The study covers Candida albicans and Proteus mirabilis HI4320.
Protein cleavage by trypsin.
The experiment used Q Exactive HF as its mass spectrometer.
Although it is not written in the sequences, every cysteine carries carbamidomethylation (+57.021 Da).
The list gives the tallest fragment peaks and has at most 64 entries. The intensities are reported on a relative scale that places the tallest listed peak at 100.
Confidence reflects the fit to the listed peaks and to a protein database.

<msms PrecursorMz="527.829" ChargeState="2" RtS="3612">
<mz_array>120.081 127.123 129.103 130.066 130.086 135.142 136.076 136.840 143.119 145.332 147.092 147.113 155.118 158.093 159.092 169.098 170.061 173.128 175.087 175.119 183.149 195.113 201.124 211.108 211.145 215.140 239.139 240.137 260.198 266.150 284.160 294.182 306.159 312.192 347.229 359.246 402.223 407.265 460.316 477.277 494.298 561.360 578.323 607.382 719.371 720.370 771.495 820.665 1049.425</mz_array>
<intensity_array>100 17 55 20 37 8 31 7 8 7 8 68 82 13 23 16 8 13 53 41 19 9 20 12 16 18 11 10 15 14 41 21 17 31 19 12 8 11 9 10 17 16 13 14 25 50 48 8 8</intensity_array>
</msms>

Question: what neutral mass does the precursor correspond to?
1053.643 Da, from (m/z − 1.00728) × 2.

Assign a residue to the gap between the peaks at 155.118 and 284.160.
Gap 129.042: glutamate (E), residue mass 129.043.

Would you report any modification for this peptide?
Yes, report an acetaldehyde adduct on the N-terminus.

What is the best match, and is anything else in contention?
  [Delta:H(2)C(2)]-KEPLTISLK [90%]

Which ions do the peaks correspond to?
{"127.123": "a1", "129.103": "y1-H2O", "130.086": "y1-NH3", "147.113": "y1", "155.118": "b1", "239.139": "b4-NH3 2+", "260.198": "y2", "266.150": "b2-H2O", "284.160": "b2", "294.182": "int PLT-H2O", "312.192": "int PLT", "347.229": "y3", "460.316": "y4", "477.277": "b4-NH3", "494.298": "b4", "561.360": "y5", "578.323": "b5-NH3", "771.495": "y7"}

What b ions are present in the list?
b1, b2 and b4.

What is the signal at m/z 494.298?
m/z 494.298 = b4; the first 4 residues (KEPL), charge 1+.

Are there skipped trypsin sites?
No cut occurred after K1, so the count is 1.

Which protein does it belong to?
Peptidyl-prolyl cis-trans isomerase (fkpA, B4EYW5, Proteus mirabilis), residues 185 to 193.